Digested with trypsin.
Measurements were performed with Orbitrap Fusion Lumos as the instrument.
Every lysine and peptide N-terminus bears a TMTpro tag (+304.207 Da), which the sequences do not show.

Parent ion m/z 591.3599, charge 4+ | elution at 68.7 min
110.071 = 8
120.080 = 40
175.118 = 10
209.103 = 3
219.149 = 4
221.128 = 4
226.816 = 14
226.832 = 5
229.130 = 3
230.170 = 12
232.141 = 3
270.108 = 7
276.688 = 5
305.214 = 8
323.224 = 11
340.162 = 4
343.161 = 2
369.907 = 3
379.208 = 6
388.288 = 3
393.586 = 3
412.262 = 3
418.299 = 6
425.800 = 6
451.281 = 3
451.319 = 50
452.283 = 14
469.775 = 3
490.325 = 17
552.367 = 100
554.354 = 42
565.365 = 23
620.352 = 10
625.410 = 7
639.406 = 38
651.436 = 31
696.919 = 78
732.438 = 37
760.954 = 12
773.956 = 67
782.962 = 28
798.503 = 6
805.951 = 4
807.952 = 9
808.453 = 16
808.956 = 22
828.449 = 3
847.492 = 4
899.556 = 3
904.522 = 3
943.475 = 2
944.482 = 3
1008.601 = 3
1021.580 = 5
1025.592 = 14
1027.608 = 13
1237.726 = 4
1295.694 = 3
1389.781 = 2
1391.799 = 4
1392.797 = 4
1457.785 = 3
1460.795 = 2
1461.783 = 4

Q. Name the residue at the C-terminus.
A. K, that is, lysine.

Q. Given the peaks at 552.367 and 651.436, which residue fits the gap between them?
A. The match is valine (V): gap 99.069, residue mass 99.068.

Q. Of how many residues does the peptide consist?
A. 14 residues.

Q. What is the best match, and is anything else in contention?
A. LKEAGAVDATFVTK
Conf.: 0.99
Not ruled out: nothing close

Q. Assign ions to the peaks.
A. 120.080: Imm-F | 276.688: y2++ | 305.214: whole tag | 343.161: int. GAVD | 418.299: b1+ | 425.800: b2++ | 451.319: y1+ | 490.325: b3++ | 552.367: y2+ | 554.354: b5++ | 639.406: b7++ | 651.436: y3+ | 696.919: b8++ | 732.438: b9++ | 773.956: b10-H2O++ | 782.962: b10++ | 798.503: y4+ | 847.492: b11-H2O++ | 899.556: y5+

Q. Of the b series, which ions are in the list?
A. b1, b2, b3, b5, b7, b8, b9 and b10.